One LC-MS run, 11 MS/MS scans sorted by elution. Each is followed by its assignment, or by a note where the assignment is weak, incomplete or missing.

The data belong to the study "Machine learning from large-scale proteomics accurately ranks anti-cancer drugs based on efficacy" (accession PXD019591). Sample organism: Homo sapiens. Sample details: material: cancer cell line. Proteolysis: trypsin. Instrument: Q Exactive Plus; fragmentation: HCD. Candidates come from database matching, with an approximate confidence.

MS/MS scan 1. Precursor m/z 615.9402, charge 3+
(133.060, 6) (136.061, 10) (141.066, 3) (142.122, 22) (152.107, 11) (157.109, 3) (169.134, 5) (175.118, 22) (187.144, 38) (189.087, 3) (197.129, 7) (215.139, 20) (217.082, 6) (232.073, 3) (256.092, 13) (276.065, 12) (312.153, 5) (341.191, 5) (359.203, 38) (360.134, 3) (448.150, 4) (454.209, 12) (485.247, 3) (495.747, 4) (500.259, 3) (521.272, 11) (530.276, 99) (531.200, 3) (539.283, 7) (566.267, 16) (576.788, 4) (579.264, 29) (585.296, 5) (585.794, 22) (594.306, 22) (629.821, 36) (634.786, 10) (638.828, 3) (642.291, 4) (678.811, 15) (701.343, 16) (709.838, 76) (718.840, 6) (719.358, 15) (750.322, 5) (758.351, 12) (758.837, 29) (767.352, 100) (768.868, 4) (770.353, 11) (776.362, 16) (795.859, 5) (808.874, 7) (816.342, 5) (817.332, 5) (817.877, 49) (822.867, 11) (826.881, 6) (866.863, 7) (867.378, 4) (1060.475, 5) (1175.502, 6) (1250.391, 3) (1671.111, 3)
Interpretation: LTDC(+57.02)AQPSRPHGS(+79.97)PSR (firm, 99%)
Calculated monoisotopic mass: 1844.7989 Da | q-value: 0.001 | Source protein: RNA polymerase II elongation factor ELL (ELL, P55199) | Position in protein: 430-445
Explained peaks: 157.11 = y1-H2O+ | 175.12 = y1+ | 187.14 = a2+ | 189.09 = int(TD-CO) | 197.13 = b2-H2O+ | 215.14 = b2+ | 217.08 = int(TD) | 232.07 = int(C(+57.02)A) | 276.07 = int(DC(+57.02)) | 312.15 = b3-H2O+ | 341.19 = y3-H2O+ | 359.20 = y3+ | 360.13 = int(C(+57.02)AQ) | 448.15 = int(TDC(+57.02)A) | 485.25 = y5-H3PO4+ | 530.28 = y10-H3PO4++ | 579.26 = y10++ | 594.31 = y11-H3PO4++ | 629.82 = y12-H3PO4++ | 634.79 = y11-NH3++ | 678.81 = y12++ | 709.84 = y13-H3PO4++ | 719.36 = y7-H3PO4+ | 750.32 = y13-NH3++ | 758.84 = y13++ | 767.35 = y14-H3PO4++ | 816.34 = y14++ | 817.33 = y7+ | 817.88 = y15-H3PO4++ | 866.86 = y15++ | 1060.48 = y9+

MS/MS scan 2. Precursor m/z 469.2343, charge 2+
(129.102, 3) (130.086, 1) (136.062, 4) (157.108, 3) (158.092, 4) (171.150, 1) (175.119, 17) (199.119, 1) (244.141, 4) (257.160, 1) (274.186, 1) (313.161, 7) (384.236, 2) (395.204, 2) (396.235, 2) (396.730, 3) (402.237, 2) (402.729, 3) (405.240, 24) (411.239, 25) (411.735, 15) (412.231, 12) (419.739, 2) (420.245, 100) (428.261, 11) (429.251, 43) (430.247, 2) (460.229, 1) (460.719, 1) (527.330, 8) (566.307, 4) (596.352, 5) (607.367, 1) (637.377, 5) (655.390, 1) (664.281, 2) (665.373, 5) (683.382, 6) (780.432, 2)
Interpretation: RSS(+79.97)VPGVR (good, 95%)
Calculated monoisotopic mass: 936.4542 Da | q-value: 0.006 | Source protein: Vimentin (VIM, P08670) | Position in protein: 71-78
Explained peaks: 157.11 = y1-H2O+ | 158.09 = y1-NH3+ | 175.12 = y1+ | 244.14 = b2+ | 257.16 = y2-NH3+ | 274.19 = y2+ | 313.16 = b3-H3PO4+ | 411.24 = y4-NH3+ | 412.23 = b4-H3PO4+ | 420.25 = precursor-H3PO4++ | 428.26 = y4+ | 460.23 = precursor-H2O++ | 460.72 = precursor-NH3++ | 527.33 = y5+ | 566.31 = b6-H3PO4+ | 596.35 = y6-H3PO4+ | 664.28 = b6+ | 665.37 = b7-H3PO4+ | 683.38 = y7-H3PO4+

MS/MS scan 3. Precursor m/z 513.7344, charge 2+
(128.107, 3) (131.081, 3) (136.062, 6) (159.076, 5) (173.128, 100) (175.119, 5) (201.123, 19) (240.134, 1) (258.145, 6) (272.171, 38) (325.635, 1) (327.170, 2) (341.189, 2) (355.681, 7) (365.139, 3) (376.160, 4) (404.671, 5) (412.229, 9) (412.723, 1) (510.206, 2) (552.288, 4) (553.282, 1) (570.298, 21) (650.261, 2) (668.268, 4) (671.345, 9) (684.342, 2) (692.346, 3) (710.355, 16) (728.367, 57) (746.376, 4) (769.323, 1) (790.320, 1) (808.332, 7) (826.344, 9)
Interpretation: SLGTGTAS(+79.97)PR (firm, 99%)
Calculated monoisotopic mass: 1025.4543 Da | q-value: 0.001 | Source protein: Bridging integrator 2 (BIN2, Q9UBW5) | Position in protein: 451-460
Explained peaks: 131.08 = int(GT-CO) | 159.08 = int(GT) | 173.13 = a2+ | 175.12 = y1+ | 201.12 = b2+ | 240.13 = b3-H2O+ | 258.15 = b3+ | 272.17 = y2+ | 325.64 = y6-H2O++ | 341.19 = y3-H3PO4+ | 376.16 = y7-H2O++ | 404.67 = y8-H2O++ | 412.23 = y4-H3PO4+ | 510.21 = y4+ | 650.26 = y6-H2O+ | 671.35 = y7-H3PO4+ | 728.37 = y8-H3PO4+ | 769.32 = y7+ | 808.33 = y8-H2O+ | 826.34 = y8+

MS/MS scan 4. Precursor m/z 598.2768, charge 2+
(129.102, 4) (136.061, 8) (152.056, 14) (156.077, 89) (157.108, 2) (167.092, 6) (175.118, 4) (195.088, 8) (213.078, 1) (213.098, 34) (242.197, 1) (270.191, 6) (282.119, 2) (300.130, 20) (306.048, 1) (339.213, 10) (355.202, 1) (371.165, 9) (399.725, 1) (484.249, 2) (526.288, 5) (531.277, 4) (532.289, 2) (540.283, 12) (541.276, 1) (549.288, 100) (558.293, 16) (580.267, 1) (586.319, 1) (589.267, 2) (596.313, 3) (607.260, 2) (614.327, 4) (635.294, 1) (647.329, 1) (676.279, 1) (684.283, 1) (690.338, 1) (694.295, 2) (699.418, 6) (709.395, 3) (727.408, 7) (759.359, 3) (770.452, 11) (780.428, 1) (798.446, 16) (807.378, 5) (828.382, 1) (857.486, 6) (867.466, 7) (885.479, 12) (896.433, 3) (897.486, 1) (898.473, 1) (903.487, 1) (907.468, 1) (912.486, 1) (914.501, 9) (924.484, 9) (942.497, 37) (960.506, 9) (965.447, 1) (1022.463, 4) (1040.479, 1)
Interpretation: RLS(+79.97)STSLASGH (good, 95%)
Calculated monoisotopic mass: 1194.5394 Da | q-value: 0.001 | Source protein: Serine/threonine-protein kinase D2 (PRKD2, Q9BZL6) | Position in protein: 195-205
Explained peaks: 156.08 = y1+ | 195.09 = y2-H2O+ | 213.10 = y2+ | 242.20 = a2+ | 270.19 = b2+ | 282.12 = y3-H2O+ | 300.13 = y3+ | 339.21 = b3-H3PO4+ | 371.17 = y4+ | 399.73 = b8-H3PO4++ | 484.25 = y5+ | 549.29 = precursor-H3PO4++ | 589.27 = precursor-H2O++ | 607.26 = b5-H2O+ | 614.33 = b6-H3PO4+ | 694.30 = b6-H2O+ | 727.41 = b7-H3PO4+ | 759.36 = y8+ | 798.45 = b8-H3PO4+ | 807.38 = b7-H2O+ | 828.38 = y9-H3PO4+ | 885.48 = b9-H3PO4+ | 896.43 = b8+ | 942.50 = b10-H3PO4+ | 965.45 = b9-H2O+ | 1022.46 = b10-H2O+ | 1040.48 = b10+

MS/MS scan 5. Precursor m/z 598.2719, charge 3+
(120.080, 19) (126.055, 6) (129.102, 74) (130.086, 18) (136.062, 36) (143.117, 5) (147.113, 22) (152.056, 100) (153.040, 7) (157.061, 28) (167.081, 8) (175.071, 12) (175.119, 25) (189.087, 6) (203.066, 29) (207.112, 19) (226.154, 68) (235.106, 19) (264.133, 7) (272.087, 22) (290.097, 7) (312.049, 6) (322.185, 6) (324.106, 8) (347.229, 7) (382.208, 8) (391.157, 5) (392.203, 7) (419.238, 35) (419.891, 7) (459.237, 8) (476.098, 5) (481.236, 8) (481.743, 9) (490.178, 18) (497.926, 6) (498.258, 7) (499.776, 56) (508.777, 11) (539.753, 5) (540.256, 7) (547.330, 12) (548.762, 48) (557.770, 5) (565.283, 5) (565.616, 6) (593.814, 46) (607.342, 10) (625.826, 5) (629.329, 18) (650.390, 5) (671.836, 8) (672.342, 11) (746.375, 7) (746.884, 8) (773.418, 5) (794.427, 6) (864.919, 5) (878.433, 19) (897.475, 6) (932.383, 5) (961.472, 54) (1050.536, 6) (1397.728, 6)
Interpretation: SDSFAPKT(+79.97)DSEKPFR at M+1 (firm, 99%)
Calculated monoisotopic mass: 1790.7876 Da | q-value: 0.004 | Source protein: Thyroid hormone receptor-associated protein 3 (THRAP3, Q9Y2W1) | Position in protein: 390-404
Explained peaks: 120.08 = imm. F | 175.07 = a2+ | 175.12 = y1+ | 203.07 = b2+ | 272.09 = b3-H2O+ | 290.10 = b3+ | 322.19 = y2+ | 382.21 = y6++ | 419.24 = y3+ | 481.24 = y8-H3PO4++ | 481.74 = y8-H3PO4++ M+1 | 547.33 = y4+ | 593.81 = y10-H3PO4++ | 629.33 = y11-H3PO4++ | 746.38 = y6-NH3+ | 878.43 = y7+ | 961.47 = y8-H3PO4+

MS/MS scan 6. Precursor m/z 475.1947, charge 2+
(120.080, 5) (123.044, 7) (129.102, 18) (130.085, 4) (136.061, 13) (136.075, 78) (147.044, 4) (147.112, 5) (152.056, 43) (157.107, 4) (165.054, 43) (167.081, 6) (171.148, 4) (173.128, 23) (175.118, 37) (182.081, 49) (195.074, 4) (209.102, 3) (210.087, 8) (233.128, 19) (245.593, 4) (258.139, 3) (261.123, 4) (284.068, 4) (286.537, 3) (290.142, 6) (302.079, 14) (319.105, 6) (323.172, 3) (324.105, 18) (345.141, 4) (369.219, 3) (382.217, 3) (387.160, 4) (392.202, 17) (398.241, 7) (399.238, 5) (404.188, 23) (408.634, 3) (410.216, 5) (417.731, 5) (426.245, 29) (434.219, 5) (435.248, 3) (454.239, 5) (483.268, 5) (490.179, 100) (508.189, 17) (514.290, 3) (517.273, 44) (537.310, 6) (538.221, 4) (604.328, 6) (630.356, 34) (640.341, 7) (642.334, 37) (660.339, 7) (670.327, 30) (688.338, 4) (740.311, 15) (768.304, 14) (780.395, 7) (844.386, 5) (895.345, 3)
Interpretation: RS(+79.97)PSPYY (good, 95%)
Calculated monoisotopic mass: 948.3742 Da | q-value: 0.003
Explained peaks: 136.08 = imm. Y | 182.08 = y1+ | 245.59 = b4-H2O++ | 324.11 = b2+ | 345.14 = y2+ | 410.22 = b4-H3PO4+ | 490.18 = b4-H2O+ | 508.19 = b4+ | 670.33 = b6-H3PO4+ | 740.31 = a6+ | 768.30 = b6+

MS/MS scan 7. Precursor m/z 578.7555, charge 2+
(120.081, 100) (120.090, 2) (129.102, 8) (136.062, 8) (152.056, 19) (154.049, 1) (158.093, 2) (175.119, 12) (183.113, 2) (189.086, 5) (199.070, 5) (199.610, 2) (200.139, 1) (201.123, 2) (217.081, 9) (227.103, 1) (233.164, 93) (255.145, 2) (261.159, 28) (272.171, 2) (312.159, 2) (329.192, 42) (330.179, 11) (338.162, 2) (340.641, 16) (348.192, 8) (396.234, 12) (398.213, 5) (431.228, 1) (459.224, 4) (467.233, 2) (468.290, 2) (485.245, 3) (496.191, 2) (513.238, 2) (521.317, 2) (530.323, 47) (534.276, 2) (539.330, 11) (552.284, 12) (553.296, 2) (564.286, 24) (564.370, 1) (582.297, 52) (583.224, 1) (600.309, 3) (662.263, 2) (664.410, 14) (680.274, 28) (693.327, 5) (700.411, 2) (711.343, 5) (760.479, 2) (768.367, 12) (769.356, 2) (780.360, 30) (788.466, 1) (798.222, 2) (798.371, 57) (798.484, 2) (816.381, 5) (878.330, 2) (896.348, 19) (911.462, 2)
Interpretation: FLSEPSS(+79.97)PGR (firm, 99%)
Calculated monoisotopic mass: 1155.4962 Da | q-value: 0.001 | Source protein: Protein virilizer homolog (VIRMA, Q69YN4) | Position in protein: 1573-1582
Explained peaks: 120.08 = imm. F | 158.09 = y1-NH3+ | 175.12 = y1+ | 183.11 = int(LS-H2O) | 189.09 = int(SE-CO) | 199.07 = int(SE-H2O) | 201.12 = int(LS) | 217.08 = int(SE) | 227.10 = int(EP) | 233.16 = a2+ | 261.16 = b2+ | 329.19 = y3+ | 330.18 = b3-H2O+ | 340.64 = y6++ | 348.19 = b3+ | 398.21 = y4-H3PO4+ | 459.22 = b4-H2O+ | 485.25 = y5-H3PO4+ | 496.19 = y4+ | 582.30 = y6-H3PO4+ | 583.22 = y5+ | 662.26 = y6-H2O+ | 680.27 = y6+ | 711.34 = y7-H3PO4+ | 798.37 = y8-H3PO4+ | 878.33 = y8-H2O+ | 896.35 = y8+ | 911.46 = y9-H3PO4+

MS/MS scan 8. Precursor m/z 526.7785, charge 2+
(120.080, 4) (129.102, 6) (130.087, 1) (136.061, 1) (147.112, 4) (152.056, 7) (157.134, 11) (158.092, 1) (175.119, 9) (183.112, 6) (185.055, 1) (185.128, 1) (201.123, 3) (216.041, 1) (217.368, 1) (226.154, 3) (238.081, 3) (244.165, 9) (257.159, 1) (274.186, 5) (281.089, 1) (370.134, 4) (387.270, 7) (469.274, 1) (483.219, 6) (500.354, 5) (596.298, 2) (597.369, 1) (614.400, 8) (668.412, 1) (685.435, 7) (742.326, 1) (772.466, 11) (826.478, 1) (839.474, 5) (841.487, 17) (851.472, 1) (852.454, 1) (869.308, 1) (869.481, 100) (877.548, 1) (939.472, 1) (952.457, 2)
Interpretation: IS(+79.97)SANLLVR (firm, 99%)
Calculated monoisotopic mass: 1051.5427 Da | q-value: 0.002 | Source protein: Echinoderm microtubule-associated protein-like 3 (EML3, Q32P44) | Position in protein: 175-183
Explained peaks: 158.09 = y1-NH3+ | 175.12 = y1+ | 183.11 = b2-H3PO4+ | 257.16 = y2-NH3+ | 274.19 = y2+ | 281.09 = b2+ | 387.27 = y3+ | 500.35 = y4+ | 597.37 = y5-NH3+ | 614.40 = y5+ | 668.41 = y6-NH3+ | 685.44 = y6+ | 772.47 = y7+ | 841.49 = y8-H3PO4+ | 939.47 = y8+

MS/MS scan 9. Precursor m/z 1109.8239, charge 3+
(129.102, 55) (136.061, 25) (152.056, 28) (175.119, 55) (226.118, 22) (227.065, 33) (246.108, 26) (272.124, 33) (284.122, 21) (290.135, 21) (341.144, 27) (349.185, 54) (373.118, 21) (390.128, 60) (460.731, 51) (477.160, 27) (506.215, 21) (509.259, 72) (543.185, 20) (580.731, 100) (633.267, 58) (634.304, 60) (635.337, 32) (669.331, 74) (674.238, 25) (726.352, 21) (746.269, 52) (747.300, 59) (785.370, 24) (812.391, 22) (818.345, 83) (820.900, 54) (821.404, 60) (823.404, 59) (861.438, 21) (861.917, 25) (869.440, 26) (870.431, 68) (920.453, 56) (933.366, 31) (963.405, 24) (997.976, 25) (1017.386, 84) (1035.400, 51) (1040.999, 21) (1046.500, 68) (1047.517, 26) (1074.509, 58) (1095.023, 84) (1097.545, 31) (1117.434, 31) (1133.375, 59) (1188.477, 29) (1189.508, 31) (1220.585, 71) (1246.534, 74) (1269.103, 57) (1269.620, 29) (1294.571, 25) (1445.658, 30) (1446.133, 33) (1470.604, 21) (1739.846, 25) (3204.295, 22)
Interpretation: KYTELPHGAISEDQAVGPADIPC(+57.02)DSTGQTS(+79.97)T at M+2 (speculative, 35%) or KYTELPHGAISEDQAVGPADIPC(+57.02)DSTGQT(+79.97)ST at M+2 (speculative, 30%) or KYTELPHGAISEDQAVGPADIPC(+57.02)DST(+79.97)GQTST at M+2 (speculative, 15%) or KYTELPHGAISEDQAVGPADIPC(+57.02)DS(+79.97)TGQTST at M+2 (speculative, 5%)
These differ only in where the modification sits.
Source protein: dCTP pyrophosphatase 1 (DCTPP1, Q9H773) | Position in protein: 140-170
Explained peaks, taking the likeliest candidate: 290.14 = y3-H3PO4+ | 635.34 = b5+ | 674.24 = y6+ | 785.37 = b14++ | 812.39 = b15-NH3++ | 820.90 = b15++ | 821.40 = b15++ M+1 | 861.44 = b16-H2O++ | 861.92 = b16-NH3++ | 869.44 = b7+ | 870.43 = b16++ | 1035.40 = y10-H3PO4+ | 1133.38 = y10+ | 1739.85 = b16+

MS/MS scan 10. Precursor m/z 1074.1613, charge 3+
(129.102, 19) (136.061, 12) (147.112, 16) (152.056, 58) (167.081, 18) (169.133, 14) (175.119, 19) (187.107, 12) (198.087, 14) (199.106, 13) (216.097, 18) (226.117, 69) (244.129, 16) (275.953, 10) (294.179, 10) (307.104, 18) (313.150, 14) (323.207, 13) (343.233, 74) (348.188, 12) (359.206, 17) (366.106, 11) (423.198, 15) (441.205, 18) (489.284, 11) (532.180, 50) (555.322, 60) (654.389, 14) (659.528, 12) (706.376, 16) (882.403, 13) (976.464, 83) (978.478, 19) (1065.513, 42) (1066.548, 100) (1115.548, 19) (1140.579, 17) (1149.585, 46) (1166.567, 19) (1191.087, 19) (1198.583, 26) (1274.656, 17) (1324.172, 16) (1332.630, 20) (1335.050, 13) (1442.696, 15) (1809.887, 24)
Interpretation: GSVSQPST(+79.97)PS(+79.97)PPKPTGIFQTSANSSFEPVK at M+1 (tentative, 55%) or GSVS(+79.97)QPSTPS(+79.97)PPKPTGIFQTSANSSFEPVK at M+1 (speculative, 20%) or GS(+79.97)VSQPSTPS(+79.97)PPKPTGIFQTSANSSFEPVK at M+1 (speculative, 5%)
These differ only in where the modification sits.
Source protein: Protein transport protein Sec16A (SEC16A, O15027) | Position in protein: 586-615
Explained peaks, taking the likeliest candidate: 129.10 = y1-H2O+ | 147.11 = y1+ | 187.11 = int(SV) | 198.09 = int(SQ-H2O) | 199.11 = int(PT) | 216.10 = int(SQ) | 226.12 = b3-H2O+ | 244.13 = b3+ | 313.15 = b4-H2O+ | 323.21 = int(PPK) | 343.23 = y3+ | 366.11 = int(PST(+79.97)) | 441.21 = b5-H2O+ | 706.38 = y6+ | 978.48 = y9+ | 1065.51 = y10+ | 1066.55 = y20++ | 1149.59 = y22-H3PO4++ | 1166.57 = y11+ | 1198.58 = y22++ | 1809.89 = y17+

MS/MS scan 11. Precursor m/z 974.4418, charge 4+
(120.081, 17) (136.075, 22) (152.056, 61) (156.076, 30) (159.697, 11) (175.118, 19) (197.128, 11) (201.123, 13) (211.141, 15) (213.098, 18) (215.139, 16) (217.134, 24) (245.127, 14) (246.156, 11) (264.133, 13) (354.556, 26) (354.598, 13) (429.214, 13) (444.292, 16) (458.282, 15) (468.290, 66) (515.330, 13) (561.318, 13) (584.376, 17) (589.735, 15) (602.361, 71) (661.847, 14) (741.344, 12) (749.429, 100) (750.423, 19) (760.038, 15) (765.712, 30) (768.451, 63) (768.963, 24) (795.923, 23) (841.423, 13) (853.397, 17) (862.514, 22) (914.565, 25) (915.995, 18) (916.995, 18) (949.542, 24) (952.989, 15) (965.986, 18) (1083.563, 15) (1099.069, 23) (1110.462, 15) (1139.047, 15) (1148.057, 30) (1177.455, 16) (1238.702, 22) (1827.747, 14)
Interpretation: unknown